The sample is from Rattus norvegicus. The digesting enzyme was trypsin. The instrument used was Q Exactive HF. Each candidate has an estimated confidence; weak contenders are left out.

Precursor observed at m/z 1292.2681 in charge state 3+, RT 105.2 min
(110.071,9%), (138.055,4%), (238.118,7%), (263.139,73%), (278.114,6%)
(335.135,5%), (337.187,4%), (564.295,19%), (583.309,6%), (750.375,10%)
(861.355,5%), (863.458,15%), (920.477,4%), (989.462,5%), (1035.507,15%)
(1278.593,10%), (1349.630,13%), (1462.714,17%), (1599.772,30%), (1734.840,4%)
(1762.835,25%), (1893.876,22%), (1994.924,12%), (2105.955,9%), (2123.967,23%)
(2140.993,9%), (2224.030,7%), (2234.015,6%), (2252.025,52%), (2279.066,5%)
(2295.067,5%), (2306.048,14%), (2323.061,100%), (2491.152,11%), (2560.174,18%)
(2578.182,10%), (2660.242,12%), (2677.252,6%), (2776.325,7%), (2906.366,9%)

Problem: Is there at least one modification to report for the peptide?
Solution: Yes, this peptide carries a TMTpro tag on the N-terminus.

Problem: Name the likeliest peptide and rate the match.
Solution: [TMTpro]-GSDWLGDQDAIHYMTEQAPASVVELENYGMPF
Reliability: 0.99
Alternatives: none found

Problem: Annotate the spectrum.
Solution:
263.139	y2
564.295	b3
750.375	b4
863.458	b5
920.477	b6
1035.507	b7
1278.593	b9
1349.630	b10
1462.714	b11
1599.772	b12
1762.835	b13
1893.876	b14
1994.924	b15
2123.967	b16
2252.025	b17
2323.061	b18
2491.152	b20
2578.182	b21
2677.252	b22
2776.325	b23
2105.955	b16-H2O
2234.015	b17-H2O
2306.048	b18-NH3
2560.174	b21-H2O
2660.242	b22-NH3
1734.840	a13
2224.030	a17
2295.067	a18
278.114	internal NY
335.135	internal NYG
583.309	internal PASVVE
110.071	imm(H)

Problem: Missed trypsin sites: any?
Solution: Zero missed sites.

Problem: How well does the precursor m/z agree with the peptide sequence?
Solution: Calculated m/z: 1292.2682; error: -0.1 ppm.

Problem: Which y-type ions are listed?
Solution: y2.

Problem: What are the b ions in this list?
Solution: b3, b4, b5, b6, b7, b9, b10, b11, b12, b13, b14, b15, b16, b17, b18, b20, b21, b22 and b23.